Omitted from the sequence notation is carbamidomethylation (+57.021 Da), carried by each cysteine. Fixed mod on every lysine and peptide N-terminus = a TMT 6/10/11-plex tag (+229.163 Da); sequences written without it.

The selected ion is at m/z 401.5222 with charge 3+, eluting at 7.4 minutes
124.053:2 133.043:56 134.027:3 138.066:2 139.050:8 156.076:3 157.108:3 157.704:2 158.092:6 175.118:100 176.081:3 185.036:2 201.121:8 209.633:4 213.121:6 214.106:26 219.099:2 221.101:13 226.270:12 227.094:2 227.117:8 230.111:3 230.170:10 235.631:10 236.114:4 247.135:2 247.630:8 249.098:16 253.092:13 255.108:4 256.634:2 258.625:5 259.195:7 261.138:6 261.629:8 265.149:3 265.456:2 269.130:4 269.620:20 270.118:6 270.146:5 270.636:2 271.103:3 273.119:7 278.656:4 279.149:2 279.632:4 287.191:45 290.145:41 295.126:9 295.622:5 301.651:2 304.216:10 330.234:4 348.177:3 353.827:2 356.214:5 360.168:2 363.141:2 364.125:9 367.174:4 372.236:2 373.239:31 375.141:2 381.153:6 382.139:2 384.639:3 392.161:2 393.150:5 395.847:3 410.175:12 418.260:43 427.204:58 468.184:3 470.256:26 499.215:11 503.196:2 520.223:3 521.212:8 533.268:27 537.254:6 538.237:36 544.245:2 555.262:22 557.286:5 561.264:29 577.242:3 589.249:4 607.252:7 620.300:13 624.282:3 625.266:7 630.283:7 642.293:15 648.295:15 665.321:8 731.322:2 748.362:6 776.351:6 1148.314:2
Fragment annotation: y1 (175.118), y2 (290.145), y3 (427.204), y3(2+) (214.106), y4 (555.262), y5 (642.293), b1 (287.191), b3 (561.264), b4 (648.295), b5 (776.351), y1-H2O (157.108), y1-NH3 (158.092), y2-NH3 (273.119), y3-NH3 (410.175), y4-H2O (537.254), y4-NH3 (538.237), y4-H2O(2+) (269.130), y4-NH3(2+) (269.620), y5-H2O (624.282), y5-NH3 (625.266), y6-NH3(2+) (393.150), b4-H2O (630.283), a1 (259.195), a2 (373.239), a3 (533.268), a4 (620.300), a5 (748.362), p-NH3(3+) (395.847), int HD (253.092), int QHD (381.153), int SQHD (468.184), imm(C(cam)) (133.043), intact tag (230.170)
Rank 1: GNCSQHDR (prob. 0.99)
Modifications: only the fixed ones; Molecular formula: C43[13C]4H76N17[15N]O17S; Precursor error: -1.1 ppm; Share of listed intensity explained: 63%; Cleavages seen: 6 of 7; Source protein: Protein pelota homolog (PELO, Q9BRX2); Organism: Homo sapiens; Neutral mass: 1201.545 Da; Stretches of unproven order: N2-C3

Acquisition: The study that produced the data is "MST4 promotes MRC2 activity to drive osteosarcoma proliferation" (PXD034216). Organism(s): Homo sapiens. Sample conditions: strain: SaOS-2; material: osteosarcoma cells; tmt mix: MST4 overexpression and empty vector control, three replicates each. Protein digestion was performed with trypsin. Acquired on Orbitrap Fusion with HCD.